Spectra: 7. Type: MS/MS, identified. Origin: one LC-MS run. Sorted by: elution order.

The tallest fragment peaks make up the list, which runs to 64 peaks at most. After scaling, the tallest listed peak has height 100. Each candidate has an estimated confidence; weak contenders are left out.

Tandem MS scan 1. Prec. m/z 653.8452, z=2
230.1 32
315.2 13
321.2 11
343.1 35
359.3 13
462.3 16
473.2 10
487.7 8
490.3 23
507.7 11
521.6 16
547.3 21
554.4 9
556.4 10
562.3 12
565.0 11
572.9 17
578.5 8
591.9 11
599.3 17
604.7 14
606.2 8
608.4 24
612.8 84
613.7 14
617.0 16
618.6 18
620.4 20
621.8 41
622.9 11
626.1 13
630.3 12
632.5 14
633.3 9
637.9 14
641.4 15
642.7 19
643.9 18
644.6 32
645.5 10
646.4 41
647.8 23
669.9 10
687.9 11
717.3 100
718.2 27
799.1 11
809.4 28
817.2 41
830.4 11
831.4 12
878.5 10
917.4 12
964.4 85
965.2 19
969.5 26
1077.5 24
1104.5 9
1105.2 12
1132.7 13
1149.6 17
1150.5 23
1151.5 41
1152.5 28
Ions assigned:
ion	m/z
a1	315.2
b1	343.1
a2	462.3
b2	490.3
b3	547.3
prec-H2O 2+	644.6
b4	646.4
b5	809.4
y6	817.2
y7	964.4
y7 isotope	965.2
b6	969.5
a7	1104.5
Candidate peptides:
1. [+229.1629]-LFGVYC[+57.0215]YR [99%]
Error: +1.2 ppm
Share of listed intensity explained: 29%
Bond coverage: 6 of 7
Source protein: Hyaluronan and proteoglycan link protein 4 (HAPLN4, Q86UW8)
Protein's organism: Homo sapiens
Order taken from the database: Y7-R8

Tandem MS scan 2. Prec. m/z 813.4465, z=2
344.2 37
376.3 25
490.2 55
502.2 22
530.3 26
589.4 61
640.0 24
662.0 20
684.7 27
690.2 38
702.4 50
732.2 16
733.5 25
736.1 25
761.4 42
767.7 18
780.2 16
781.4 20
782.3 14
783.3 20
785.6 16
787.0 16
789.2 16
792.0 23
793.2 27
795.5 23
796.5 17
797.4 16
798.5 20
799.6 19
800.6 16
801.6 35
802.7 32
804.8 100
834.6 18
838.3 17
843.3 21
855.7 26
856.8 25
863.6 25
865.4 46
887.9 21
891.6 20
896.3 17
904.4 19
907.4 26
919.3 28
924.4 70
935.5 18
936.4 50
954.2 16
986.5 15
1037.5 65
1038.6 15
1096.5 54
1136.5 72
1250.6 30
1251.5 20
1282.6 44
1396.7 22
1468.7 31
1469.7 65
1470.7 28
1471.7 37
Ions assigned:
ion	m/z
b1	344.2
y1	376.3
y2	490.2
a2	502.2
b2	530.3
y3	589.4
b3	690.2
y4	702.4
b4	761.4
prec-H2O 2+	804.8
y5	865.4
a5	896.3
b5-NH3	907.4
b5	924.4
y6	936.4
b6	1037.5
b6 isotope	1038.6
y7	1096.5
b7	1136.5
b8	1250.6
b8 isotope	1251.5
y8	1282.6
Candidate peptides:
1. [+229.1629]-NWC[+57.0215]AYIVNK[+229.1629] [99%]
Error: -1.0 ppm
Share of listed intensity explained: 50%
Bond coverage: 8 of 8
Source protein: EMILIN-2 (EMILIN2, Q9BXX0)
Protein's organism: Homo sapiens
Order taken from the database: none

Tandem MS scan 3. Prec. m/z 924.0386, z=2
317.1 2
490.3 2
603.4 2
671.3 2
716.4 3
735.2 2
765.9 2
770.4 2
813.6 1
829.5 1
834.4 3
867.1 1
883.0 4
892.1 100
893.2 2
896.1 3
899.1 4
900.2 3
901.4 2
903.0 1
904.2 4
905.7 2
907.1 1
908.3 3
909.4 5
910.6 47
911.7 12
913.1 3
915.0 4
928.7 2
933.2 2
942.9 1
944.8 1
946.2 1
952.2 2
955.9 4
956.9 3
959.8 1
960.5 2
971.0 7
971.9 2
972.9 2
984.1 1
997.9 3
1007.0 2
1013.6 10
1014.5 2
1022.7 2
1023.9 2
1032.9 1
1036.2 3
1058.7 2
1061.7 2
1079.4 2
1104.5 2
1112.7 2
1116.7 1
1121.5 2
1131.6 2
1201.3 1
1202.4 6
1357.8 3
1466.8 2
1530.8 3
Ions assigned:
ion	m/z
y2	490.3
y3	603.4
y4	716.4
b5	735.2
y12 2+	765.9
y5	829.5
b6	834.4
prec-H2O 2+	915.0
y7	1013.6
y7 isotope	1014.5
b11	1357.8
y12	1530.8
Candidate peptides:
1. [+229.1629]-SPSSM[+15.9949]VPSILINK[+229.1629] [90%]
Error: -0.7 ppm
Share of listed intensity explained: 12%
Bond coverage: 7 of 12
Source protein: Glutathione hydrolase 5 proenzyme (GGT5, P36269)
Protein's organism: Homo sapiens
Order taken from the database: P2-M5, P7-S8, N12-K13

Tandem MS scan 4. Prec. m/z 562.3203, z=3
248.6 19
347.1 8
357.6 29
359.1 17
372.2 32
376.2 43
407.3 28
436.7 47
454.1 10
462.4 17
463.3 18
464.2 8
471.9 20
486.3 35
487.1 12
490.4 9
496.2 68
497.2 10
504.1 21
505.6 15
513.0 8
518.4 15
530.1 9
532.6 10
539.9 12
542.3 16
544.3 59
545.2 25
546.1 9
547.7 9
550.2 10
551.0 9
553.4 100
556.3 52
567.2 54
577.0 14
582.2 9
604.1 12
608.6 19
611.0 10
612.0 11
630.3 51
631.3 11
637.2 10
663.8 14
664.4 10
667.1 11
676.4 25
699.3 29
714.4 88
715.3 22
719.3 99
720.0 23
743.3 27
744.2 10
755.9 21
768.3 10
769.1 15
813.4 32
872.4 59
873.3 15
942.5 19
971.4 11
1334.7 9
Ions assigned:
ion	m/z
y4 2+	248.6
y6 2+	357.6
y3	359.1
b5 2+	372.2
y10 3+	376.2
y7 2+	407.3
b6 2+	436.7
y8 2+	471.9
b7 2+	486.3
y4	496.2
y4 isotope	497.2
prec-H2O 3+	556.3
y5	567.2
b4	630.3
b4 isotope	631.3
b10 2+	663.8
b11 2+	699.3
y6	714.4
y6 isotope	715.3
b5	743.3
b5 isotope	744.2
b12 2+	755.9
y7	813.4
b6	872.4
b6 isotope	873.3
y8	942.5
b7	971.4
Candidate peptides:
1. [+229.1629]-TMPALEVFAHALR [99%]
Error: +3.4 ppm
Share of listed intensity explained: 55%
Bond coverage: 10 of 12
Source protein: Heat shock 70 kDa protein 12B (HSPA12B, Q96MM6)
Protein's organism: Homo sapiens
Order taken from the database: T1-P3

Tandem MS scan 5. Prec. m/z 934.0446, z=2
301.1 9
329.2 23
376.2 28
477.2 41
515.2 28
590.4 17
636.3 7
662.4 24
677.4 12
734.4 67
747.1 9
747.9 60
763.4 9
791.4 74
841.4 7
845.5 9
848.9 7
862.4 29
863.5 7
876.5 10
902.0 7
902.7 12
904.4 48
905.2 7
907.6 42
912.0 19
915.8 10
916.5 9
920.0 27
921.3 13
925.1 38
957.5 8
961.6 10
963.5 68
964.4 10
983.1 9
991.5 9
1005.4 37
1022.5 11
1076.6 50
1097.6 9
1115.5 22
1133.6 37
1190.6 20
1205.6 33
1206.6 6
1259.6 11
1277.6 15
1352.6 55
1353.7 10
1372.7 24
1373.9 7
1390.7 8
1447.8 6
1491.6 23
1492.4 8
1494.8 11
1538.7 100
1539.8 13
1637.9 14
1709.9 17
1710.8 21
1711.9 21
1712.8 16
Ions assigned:
ion	m/z
a1	301.1
b1	329.2
y1	376.2
y2	477.2
b2	515.2
y3	590.4
b3	662.4
y4	677.4
y5	734.4
a4	763.4
b4	791.4
y6-NH3	845.5
y6	862.4
y6 isotope	863.5
a5	876.5
b5	904.4
prec-H2O 2+	925.1
y7	963.5
y7 isotope	964.4
b6	1005.4
y8	1076.6
b7-H2O	1115.5
b7	1133.6
b8	1190.6
y9	1205.6
y9 isotope	1206.6
b9-H2O	1259.6
b9	1277.6
y10	1352.6
y10 isotope	1353.7
b10-H2O	1372.7
b10-H2O isotope	1373.9
b10	1390.7
b11	1491.6
y11	1538.7
y11 isotope	1539.8
Candidate peptides:
1. [+229.1629]-VWFELTQGSITK[+229.1629] [99%]
Error: +4.8 ppm
Share of listed intensity explained: 72%
Bond coverage: 11 of 11
Source protein: Multimerin-2 (MMRN2, Q9H8L6)
Protein's organism: Homo sapiens
Order taken from the database: none

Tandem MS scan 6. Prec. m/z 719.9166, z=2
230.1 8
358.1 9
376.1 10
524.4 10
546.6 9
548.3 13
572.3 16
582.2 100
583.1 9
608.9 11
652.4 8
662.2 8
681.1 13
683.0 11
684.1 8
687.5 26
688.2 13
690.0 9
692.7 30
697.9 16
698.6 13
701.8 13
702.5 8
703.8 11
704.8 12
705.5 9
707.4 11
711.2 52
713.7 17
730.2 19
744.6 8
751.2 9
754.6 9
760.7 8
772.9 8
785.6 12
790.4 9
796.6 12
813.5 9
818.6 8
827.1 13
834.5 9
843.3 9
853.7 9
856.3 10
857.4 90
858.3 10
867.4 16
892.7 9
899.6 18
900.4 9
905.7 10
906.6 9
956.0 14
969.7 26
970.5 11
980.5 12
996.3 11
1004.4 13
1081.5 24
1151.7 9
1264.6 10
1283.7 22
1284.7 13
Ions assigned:
ion	m/z
b1	358.1
b3	572.3
y4	582.2
y4 isotope	583.1
prec-H2O 2+	711.2
b6	857.4
b6 isotope	858.3
y7	867.4
y8	980.5
b7	1004.4
y9	1081.5
b8	1151.7
b9	1264.6
Candidate peptides:
1. [+229.1629]-QTIGLDFFLR [99%]
Error: +0.2 ppm
Share of listed intensity explained: 38%
Bond coverage: 7 of 9
Source protein: Ras-related protein Rab-28 (RAB28, P51157)
Protein's organism: Homo sapiens
Order taken from the database: G4-D6

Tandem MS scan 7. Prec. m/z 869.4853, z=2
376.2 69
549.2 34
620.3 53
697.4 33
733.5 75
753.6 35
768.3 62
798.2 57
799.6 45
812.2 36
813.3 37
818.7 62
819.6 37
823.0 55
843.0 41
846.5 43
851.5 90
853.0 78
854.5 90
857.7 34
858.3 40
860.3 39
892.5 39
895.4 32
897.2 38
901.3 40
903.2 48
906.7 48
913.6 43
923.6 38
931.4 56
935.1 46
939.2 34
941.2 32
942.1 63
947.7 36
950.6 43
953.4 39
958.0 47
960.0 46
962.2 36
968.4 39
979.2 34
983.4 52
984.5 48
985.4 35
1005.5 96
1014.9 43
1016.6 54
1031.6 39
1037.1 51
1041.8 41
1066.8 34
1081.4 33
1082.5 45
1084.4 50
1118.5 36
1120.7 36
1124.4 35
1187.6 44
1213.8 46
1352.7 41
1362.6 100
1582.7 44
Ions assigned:
ion	m/z
y1	376.2
b3	549.2
b4	620.3
b5	733.5
y5	858.3
prec-H2O 2+	860.3
y6	1005.5
y7	1118.5
y9	1352.7
b10	1362.6
Candidate peptides:
1. [+229.1629]-GVYAIFGFYDK[+229.1629] [99%]
Error: +1.0 ppm
Share of listed intensity explained: 19%
Bond coverage: 6 of 10
Source protein: Glutamate receptor 2 (GRIA2, P42262)
Protein's organism: Homo sapiens
Order taken from the database: G1-V2, G7-D10

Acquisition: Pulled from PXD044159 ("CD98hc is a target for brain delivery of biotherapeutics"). Origin (species): Homo sapiens. Digestion protease: trypsin. For these measurements the instrument was Orbitrap Fusion and fragmentation was done by CID. Fragment m/z values are accurate only to about 0.5.